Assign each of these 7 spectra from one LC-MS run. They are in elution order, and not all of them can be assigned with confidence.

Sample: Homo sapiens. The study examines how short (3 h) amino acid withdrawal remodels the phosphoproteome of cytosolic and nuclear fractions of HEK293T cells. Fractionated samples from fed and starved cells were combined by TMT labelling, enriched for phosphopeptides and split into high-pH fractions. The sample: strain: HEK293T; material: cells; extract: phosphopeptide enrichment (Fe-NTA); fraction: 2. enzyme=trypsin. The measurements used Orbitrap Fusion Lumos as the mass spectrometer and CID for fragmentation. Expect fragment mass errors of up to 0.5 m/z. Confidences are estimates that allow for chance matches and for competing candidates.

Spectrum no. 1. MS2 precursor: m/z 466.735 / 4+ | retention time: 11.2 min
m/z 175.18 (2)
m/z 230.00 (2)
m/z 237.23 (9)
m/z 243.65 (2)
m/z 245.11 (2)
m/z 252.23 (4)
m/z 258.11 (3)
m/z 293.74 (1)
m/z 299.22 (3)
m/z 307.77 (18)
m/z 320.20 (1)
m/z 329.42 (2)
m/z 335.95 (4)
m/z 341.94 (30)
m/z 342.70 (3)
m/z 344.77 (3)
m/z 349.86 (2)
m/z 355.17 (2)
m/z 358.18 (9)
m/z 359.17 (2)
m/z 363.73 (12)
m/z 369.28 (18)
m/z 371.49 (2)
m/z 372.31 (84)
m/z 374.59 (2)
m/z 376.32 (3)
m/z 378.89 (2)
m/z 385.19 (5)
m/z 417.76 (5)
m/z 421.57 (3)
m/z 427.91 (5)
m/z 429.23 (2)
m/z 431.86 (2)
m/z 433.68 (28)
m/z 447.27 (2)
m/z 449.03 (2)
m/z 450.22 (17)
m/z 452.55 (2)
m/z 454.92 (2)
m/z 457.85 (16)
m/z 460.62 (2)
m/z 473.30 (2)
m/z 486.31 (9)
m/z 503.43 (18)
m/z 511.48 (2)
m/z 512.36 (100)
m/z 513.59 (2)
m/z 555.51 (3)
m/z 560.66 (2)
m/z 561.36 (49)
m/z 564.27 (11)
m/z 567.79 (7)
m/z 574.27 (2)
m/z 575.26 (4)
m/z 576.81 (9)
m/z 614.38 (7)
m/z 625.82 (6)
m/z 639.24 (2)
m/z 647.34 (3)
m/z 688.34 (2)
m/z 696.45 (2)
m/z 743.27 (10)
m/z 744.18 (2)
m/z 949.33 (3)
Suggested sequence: [TMT6plex]-QQQEPTGEPS[Phospho]PK[TMT6plex] (confidence 0.95)
Calculated monoisotopic mass: 1862.9181 Da
What each peak is: 376.32 -> y1 | 237.23 -> y2++ | 369.28 -> y4++ | 433.68 -> y5++ | 561.36 -> y8++ | 625.82 -> y9++ | 358.18 -> b1 | 486.31 -> b2 | 614.38 -> b3 | 307.77 -> b3++ | 743.27 -> b4 | 372.31 -> b4++ | 564.27 -> b8++ | 576.81 -> y9-H3PO4++ | 647.34 -> b10-H3PO4++ | 512.36 -> y8-H3PO4++ or y7++ | 359.17 -> b1 13C | 744.18 -> b4 13C

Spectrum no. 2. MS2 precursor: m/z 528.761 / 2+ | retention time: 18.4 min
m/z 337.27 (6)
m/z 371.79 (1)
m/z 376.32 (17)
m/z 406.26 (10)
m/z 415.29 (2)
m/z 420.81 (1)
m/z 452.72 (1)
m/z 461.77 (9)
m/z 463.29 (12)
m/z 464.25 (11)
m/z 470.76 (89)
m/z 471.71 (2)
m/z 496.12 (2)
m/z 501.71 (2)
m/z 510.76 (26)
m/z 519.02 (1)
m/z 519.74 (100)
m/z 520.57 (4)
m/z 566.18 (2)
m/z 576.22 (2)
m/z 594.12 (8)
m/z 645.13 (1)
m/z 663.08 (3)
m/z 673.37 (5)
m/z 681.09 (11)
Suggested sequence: [Acetyl]-SSS[Phospho]PLSK[TMT6plex] (confidence 0.85); or [Acetyl]-SSS[Phospho]PISK[TMT6plex] (confidence 0.15)
The I/L forms fit the peaks equally well.
Calculated monoisotopic mass: 1055.5103 Da
What each peak is (best match): 376.32 -> y1 | 463.29 -> y2 | 673.37 -> y4 | 337.27 -> y4++ | 594.12 -> b5 | 681.09 -> b6 | 496.12 -> b5-H3PO4 | 663.08 -> b6-H2O | 519.74 -> prec-H2O++

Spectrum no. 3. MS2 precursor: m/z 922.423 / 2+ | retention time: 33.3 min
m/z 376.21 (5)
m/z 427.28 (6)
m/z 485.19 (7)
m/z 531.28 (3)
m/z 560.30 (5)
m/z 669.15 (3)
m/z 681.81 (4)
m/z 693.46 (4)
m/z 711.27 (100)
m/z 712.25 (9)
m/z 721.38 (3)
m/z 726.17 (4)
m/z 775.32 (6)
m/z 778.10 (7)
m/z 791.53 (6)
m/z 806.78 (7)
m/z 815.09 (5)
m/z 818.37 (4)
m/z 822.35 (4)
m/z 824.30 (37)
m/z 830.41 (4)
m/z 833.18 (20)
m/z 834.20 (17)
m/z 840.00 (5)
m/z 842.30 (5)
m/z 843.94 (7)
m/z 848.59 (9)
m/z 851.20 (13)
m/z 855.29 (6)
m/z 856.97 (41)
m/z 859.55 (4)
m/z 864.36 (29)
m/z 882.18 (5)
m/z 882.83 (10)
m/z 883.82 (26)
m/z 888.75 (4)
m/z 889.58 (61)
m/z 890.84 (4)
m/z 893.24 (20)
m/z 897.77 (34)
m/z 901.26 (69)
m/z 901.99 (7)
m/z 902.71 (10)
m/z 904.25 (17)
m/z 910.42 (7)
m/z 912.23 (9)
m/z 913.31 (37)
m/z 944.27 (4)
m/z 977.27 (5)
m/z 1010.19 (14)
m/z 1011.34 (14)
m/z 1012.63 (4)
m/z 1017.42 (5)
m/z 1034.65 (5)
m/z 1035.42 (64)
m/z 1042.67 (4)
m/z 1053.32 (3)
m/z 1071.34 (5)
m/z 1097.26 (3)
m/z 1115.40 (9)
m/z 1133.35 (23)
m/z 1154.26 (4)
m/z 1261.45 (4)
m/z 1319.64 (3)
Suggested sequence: [TMT6plex]-AGS[Phospho]FTGTSDPEAAPAR (confidence 0.80); or [TMT6plex]-AGSFT[Phospho]GTSDPEAAPAR (confidence 0.05)
Positional isomers that this scan does not fully resolve.
What each peak is (best match): 485.19 -> y5 | 711.27 -> y7 | 1071.34 -> y11 | 1319.64 -> y13 | 830.41 -> b6 | 1133.35 -> b9 | 1053.32 -> y11-H2O | 427.28 -> b3-H3PO4 | 833.18 -> b7-H3PO4 | 1035.42 -> b9-H3PO4 | 1115.40 -> b9-H2O | 1261.45 -> b11-H3PO4 | 712.25 -> y7 13C

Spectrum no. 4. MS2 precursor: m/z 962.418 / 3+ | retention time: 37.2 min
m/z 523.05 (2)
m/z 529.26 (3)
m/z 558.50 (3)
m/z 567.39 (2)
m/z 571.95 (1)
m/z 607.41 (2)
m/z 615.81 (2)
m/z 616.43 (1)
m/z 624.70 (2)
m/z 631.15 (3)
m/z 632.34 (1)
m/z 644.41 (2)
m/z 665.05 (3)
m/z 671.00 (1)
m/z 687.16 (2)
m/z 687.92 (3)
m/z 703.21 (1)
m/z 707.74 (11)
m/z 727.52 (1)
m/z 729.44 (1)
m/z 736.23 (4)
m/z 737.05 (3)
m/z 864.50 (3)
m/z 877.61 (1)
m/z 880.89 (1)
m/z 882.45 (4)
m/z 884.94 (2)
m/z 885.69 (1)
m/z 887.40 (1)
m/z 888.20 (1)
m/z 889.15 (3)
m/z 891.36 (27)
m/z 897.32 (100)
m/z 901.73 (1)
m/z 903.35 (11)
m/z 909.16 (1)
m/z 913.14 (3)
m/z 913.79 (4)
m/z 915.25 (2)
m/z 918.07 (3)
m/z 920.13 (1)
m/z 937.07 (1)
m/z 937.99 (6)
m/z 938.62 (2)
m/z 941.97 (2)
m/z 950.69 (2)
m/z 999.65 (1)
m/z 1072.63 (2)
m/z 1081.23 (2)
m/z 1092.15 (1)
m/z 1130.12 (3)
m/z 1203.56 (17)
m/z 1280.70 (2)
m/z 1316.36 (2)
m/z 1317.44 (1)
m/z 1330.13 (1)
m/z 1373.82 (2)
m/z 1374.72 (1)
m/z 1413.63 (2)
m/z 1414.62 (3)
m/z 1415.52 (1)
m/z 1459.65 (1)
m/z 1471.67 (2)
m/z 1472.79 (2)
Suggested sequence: [TMT6plex]-RK[TMT6plex]TS[Phospho]SDDES[Phospho]EEDEDDLLQR (confidence 0.55); or [TMT6plex]-RK[TMT6plex]TSS[Phospho]DDES[Phospho]EEDEDDLLQR (confidence 0.20); or [TMT6plex]-RK[TMT6plex]T[Phospho]SSDDES[Phospho]EEDEDDLLQR (confidence 0.15)
Positional isomers that this scan does not fully resolve.
What each peak is (best match): 529.26 -> y4 | 631.15 -> y10++ | 937.99 -> y15++ | 607.41 -> b6++ | 665.05 -> b7++ | 889.15 -> y15-H3PO4++ | 913.79 -> b4-H3PO4 | 615.81 -> b7-H3PO4++ | 950.69 -> b12-H3PO4++ | 1130.12 -> b15-H3PO4++

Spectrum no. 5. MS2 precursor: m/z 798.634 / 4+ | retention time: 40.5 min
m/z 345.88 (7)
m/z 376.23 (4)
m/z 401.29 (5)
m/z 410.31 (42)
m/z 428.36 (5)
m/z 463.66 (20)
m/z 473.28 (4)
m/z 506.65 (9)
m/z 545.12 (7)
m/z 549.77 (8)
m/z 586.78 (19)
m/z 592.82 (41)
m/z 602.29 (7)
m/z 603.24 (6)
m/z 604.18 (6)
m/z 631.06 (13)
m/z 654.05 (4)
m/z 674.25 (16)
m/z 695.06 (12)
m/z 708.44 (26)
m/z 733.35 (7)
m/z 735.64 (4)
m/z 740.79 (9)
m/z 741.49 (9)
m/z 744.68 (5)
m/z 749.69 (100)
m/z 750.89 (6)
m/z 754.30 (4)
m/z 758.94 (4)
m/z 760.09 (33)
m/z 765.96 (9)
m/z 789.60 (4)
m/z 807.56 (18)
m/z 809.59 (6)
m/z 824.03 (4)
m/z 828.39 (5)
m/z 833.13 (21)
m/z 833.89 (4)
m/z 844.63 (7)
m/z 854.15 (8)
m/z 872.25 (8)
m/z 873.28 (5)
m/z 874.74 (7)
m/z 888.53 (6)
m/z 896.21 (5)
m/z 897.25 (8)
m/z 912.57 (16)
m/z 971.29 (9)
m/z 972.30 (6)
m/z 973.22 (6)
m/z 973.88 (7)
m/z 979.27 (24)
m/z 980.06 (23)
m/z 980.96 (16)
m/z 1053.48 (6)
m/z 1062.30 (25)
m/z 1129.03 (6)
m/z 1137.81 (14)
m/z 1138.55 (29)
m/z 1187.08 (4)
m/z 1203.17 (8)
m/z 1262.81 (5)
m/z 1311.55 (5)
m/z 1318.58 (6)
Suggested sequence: [TMT6plex]-EGEEPTVYS[Phospho]DEEEPK[TMT6plex]DESARK[TMT6plex] (confidence 0.85); or [TMT6plex]-EGEEPT[Phospho]VYSDEEEPK[TMT6plex]DESARK[TMT6plex] (confidence 0.10)
Positional isomers that this scan does not fully resolve.
Calculated monoisotopic mass: 3190.5163 Da
What each peak is (best match): 376.23 -> y1 | 410.31 -> y5++ | 695.06 -> y8++ | 824.03 -> y10++ | 549.77 -> y10+++ | 888.53 -> y11++ | 592.82 -> y11+++ | 631.06 -> y12+++ | 545.12 -> b3 | 674.25 -> b4 | 872.25 -> b6 | 971.29 -> b7 | 1187.08 -> b16++ | 1062.30 -> y14-H3PO4++ | 1318.58 -> b10-H3PO4 | 1137.81 -> b16-H3PO4++ | 708.44 -> y14-H3PO4+++ or b10++ | 807.56 -> y17-H3PO4+++ or y16+++ | 873.28 -> b6 13C | 972.30 -> b7 13C

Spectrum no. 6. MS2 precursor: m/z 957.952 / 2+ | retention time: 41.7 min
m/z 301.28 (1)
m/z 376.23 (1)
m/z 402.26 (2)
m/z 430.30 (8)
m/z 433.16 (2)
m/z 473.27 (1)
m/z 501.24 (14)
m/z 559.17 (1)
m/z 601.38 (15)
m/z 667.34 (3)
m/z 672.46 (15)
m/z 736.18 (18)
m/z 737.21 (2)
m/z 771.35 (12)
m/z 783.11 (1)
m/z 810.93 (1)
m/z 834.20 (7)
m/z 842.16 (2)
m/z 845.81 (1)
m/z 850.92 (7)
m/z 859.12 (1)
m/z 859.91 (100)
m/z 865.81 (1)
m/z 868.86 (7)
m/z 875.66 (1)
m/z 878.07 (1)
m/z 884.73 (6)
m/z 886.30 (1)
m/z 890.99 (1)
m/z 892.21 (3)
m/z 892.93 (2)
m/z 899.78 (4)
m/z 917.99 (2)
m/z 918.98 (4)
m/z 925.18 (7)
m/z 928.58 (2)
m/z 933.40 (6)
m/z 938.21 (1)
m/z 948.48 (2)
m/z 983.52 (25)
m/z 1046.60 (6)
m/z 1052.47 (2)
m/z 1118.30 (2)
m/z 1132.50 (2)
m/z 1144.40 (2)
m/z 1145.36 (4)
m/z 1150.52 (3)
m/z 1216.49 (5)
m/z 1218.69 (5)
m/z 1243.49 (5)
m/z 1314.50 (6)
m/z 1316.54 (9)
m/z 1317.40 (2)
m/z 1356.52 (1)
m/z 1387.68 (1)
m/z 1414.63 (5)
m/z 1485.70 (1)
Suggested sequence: [TMT6plex]-AEAPS[Phospho]S[Phospho]PDVAPAGK[TMT6plex] (confidence 0.99)
Calculated monoisotopic mass: 1913.8943 Da
What each peak is: 376.23 -> y1 | 601.38 -> y4 | 672.46 -> y5 | 771.35 -> y6 | 983.52 -> y8 | 1150.52 -> y9 | 1414.63 -> y11 | 430.30 -> b2 | 501.24 -> b3 | 1144.40 -> b8 | 1243.49 -> b9 | 1314.50 -> b10 | 1316.54 -> y11-H3PO4 | 1387.68 -> y12-H3PO4 | 667.34 -> b5-H3PO4 | 1046.60 -> b8-H3PO4 | 1145.36 -> b9-H3PO4 | 1216.49 -> b10-H3PO4 | 402.26 -> a2 | 1317.40 -> y11-H3PO4 13C

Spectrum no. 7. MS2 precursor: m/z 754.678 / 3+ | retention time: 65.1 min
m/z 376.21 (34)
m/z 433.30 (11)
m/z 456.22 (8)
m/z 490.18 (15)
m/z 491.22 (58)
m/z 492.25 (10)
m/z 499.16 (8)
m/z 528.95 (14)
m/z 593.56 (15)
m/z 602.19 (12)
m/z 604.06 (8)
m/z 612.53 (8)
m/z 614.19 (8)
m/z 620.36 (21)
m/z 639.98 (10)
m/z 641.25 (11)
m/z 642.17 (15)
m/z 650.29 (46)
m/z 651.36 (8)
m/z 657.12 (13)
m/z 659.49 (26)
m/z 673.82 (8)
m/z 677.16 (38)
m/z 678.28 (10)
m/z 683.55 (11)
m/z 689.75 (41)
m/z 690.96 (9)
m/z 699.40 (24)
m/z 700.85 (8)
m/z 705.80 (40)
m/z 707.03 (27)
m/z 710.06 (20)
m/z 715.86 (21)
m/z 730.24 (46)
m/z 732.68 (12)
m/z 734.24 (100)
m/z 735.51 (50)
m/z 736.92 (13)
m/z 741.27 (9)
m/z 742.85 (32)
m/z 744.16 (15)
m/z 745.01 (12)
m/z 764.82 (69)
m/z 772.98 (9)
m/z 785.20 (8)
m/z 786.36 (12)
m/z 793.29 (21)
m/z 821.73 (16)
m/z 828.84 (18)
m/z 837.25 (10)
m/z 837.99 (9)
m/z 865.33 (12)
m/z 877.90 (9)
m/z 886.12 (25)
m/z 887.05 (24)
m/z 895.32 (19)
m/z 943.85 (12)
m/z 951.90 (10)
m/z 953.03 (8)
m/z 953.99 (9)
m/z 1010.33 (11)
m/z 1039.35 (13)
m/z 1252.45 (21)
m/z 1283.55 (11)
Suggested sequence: [TMT6plex]-LLSAS[Phospho]EEDENMGGEDK[TMT6plex] (confidence 0.65); or [TMT6plex]-LLS[Phospho]ASEEDENMGGEDK[TMT6plex] (confidence 0.35)
Positional isomers that this scan does not fully resolve.
What each peak is (best match): 376.21 -> y1 | 491.22 -> y2 | 620.36 -> y3 | 677.16 -> y4 | 734.24 -> y5 | 865.33 -> y6 | 433.30 -> y6++ | 490.18 -> y7++ | 612.53 -> y9++ | 741.27 -> y11++ | 456.22 -> b2 | 614.19 -> b4 | 1039.35 -> b7 | 1283.55 -> b9 | 642.17 -> b9++ | 699.40 -> b10++ | 764.82 -> b11++ | 793.29 -> b12++ | 821.73 -> b13++ | 943.85 -> b15++ | 602.19 -> y3-H2O | 528.95 -> b8-H3PO4++ | 593.56 -> b9-H3PO4++ | 650.29 -> b10-H3PO4++ | 715.86 -> b11-H3PO4++ | 772.98 -> b13-H3PO4++ | 837.25 -> b14-H3PO4++ | 492.25 -> y2 13C | 678.28 -> y4 13C